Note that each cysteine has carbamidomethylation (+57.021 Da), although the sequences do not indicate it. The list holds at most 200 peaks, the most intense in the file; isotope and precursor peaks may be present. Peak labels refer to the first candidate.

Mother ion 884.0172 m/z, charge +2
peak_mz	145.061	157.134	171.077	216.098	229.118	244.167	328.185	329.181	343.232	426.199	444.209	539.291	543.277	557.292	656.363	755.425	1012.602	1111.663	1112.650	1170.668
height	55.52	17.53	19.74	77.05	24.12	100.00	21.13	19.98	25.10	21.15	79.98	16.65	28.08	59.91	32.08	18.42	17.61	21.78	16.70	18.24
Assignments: 145.061: b2 | 216.098: b3 | 229.118: ID internal | 244.167: y2 | 328.185: DLV internal | 329.181: b4 | 343.232: y3 | 426.199: b5-H2O | 444.209: b5 | 539.291: b6-H2O | 557.292: b6 | 656.363: b7 | 755.425: b8 | 1012.602: y10 | 1111.663: y11
Top candidate: SGAIDLVVIDSVAALVPK - confident, 99%
Modified residues: none
Molecular formula: C80H139N19O25
Mass error: +0.5 ppm
Matched intensity: 85%

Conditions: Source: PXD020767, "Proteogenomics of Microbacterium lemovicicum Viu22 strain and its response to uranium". Source organism: Microbacterium sp. LEw-1055. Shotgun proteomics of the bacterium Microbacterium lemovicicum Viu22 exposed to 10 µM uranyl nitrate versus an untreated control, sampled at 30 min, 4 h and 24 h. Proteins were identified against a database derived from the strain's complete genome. Sample conditions: strain: Viu22. Digestion enzyme: trypsin. Mass spectrometer used: Q Exactive HF.